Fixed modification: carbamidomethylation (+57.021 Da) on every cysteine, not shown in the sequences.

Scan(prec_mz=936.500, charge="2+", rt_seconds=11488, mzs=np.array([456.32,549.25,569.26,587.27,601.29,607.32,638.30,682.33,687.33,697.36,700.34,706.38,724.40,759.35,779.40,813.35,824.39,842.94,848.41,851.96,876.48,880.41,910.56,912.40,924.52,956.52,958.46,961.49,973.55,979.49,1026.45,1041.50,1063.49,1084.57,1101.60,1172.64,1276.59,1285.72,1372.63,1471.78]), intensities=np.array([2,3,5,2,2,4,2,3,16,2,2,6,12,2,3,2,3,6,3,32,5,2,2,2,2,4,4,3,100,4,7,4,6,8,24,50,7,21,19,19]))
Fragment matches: 607.32 (y5); 706.38 (y6 +V); 876.48 (y8 +GL); 973.55 (y9 +P); 1101.60 (y10 +Q); 1172.64 (y11 +A); 1285.72 (y12 +I); 1471.78 (y14 +GE); 587.27 (b6); 700.34 (b7 +I); 956.52 (y9-NH3); 1084.57 (y10-NH3); 569.26 (b6-H2O); 682.33 (b7-H2O); 979.49 (b10-NH3)
Likeliest peptide: EAVTGEIAQPGLVGEVFR
Confidence in the match: 90%
Also possible: none
PTMs: none | Monoisotopic mass: 1870.9789 Da | Matched intensity: 63% | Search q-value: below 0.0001

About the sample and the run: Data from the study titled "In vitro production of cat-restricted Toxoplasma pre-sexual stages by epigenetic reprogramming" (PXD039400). Species listed for the study: Homo sapiens and Toxoplasma gondii RH. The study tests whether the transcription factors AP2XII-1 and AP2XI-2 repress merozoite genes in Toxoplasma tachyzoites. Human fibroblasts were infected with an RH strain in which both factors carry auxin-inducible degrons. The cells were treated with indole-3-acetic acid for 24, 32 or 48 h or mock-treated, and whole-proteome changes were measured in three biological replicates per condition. Recorded for this sample: strain: RH AP2XII-1 mAID / AP2XI-2 mAID; material: infected human foreskin fibroblast cells; genotype: AP2XII-1 and AP2XI-2 conditional double knockdown (auxin-inducible degron); treatment: indole-3-acetic acid (AP2 depletion); time: 48 h; medium: DMEM with 10% fetal bovine serum. Protease: trypsin. The measurements were made on Q Exactive HF.